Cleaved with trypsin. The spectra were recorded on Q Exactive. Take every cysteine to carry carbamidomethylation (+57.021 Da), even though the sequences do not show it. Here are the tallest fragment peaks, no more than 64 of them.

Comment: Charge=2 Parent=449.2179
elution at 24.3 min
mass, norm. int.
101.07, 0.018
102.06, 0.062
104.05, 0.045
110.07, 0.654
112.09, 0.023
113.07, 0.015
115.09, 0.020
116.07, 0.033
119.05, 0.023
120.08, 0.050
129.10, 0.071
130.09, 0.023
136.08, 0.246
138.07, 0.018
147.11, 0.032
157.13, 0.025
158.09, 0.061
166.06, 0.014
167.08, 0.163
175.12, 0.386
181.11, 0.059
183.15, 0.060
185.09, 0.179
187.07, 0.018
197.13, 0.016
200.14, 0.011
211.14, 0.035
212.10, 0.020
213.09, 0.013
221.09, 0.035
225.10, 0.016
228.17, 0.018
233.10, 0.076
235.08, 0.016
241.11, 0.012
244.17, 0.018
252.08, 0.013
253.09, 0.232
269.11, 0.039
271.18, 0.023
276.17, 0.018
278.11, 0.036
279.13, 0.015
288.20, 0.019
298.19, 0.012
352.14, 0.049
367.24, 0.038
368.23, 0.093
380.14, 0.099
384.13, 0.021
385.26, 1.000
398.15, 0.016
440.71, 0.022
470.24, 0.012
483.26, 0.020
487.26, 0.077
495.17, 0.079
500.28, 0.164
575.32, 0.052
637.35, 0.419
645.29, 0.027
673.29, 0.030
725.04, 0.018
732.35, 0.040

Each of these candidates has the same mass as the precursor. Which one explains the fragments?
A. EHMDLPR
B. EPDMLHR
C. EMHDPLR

Candidate C, EMHDPLR. Match counts for b and y ions: 4 for A, 1 for B and 6 for C.

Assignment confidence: 0.99
Peak identities: {"175.12": "y1", "288.20": "y2", "385.26": "y3", "500.28": "y4", "637.35": "y5", "398.15": "b3", "158.09": "y1-NH3", "271.18": "y2-NH3", "367.24": "y3-H2O", "368.23": "y3-NH3", "483.26": "y4-NH3", "380.14": "b3-H2O", "495.17": "b4-H2O", "102.06": "a1", "233.10": "a2", "183.15": "internal PL-CO", "185.09": "internal DP-CO", "211.14": "internal PL", "213.09": "internal DP", "225.10": "internal HD-CO", "241.11": "internal MH-CO", "253.09": "internal HD", "269.11": "internal MH", "384.13": "internal MHD", "104.05": "imm M", "110.07": "imm H", "112.09": "imm R-NH3"}